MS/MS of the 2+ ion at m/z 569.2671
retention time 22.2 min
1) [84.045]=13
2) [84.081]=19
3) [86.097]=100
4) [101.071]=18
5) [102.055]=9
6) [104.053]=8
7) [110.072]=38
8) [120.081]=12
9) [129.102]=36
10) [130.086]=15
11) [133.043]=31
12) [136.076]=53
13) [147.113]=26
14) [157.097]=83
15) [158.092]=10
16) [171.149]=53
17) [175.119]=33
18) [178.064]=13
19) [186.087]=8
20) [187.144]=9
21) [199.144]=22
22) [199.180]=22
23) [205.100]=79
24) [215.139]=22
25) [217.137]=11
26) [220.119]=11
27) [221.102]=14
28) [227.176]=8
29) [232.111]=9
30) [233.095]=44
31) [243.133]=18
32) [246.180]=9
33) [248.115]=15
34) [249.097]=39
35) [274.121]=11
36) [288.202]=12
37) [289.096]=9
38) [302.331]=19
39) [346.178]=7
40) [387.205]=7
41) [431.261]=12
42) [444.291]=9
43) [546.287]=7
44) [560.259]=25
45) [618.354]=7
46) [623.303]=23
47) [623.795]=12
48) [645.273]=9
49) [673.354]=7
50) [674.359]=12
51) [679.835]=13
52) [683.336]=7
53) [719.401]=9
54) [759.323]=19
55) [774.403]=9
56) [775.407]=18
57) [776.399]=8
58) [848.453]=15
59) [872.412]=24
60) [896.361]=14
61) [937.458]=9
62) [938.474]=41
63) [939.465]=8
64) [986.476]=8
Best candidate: QHLNYFC[Carbamidomethyl]R
Certainty: confident, 99%
Modifications: carbamidomethylation on C7
Molecular formula: C50H72N16O13S
Calculated mass: 1136.5185 Da
Mass error: +1.0 ppm
Matched intensity: 34%
Residues whose order the peaks leave open: Q1-H2, Y5-C7
Annotation:
- imm(Q-17), 84.045
- imm(L/I), 86.097
- a(1), 101.071
- imm(H), 110.072
- imm(F), 120.081
- imm(C(cam)), 133.043
- imm(Y), 136.076
- y(1)-17, 158.092
- y(1), 175.119
- b(2)-18, 248.115
- b(2)-17, 249.097
- precursor-18(2+), 560.259
- y(4), 645.273
- y(5), 759.323
- y(6), 872.412

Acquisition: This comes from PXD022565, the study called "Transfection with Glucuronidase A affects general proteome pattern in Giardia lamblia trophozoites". Organism(s): Giardia duodenalis assemblage B. The sample: strain: WBC6; material: trophozoites; genotype: wild type (untransfected); medium: modified TYI-S-33. Digestion protease: trypsin. Fragmentation: HCD; instrument: Q Exactive HF.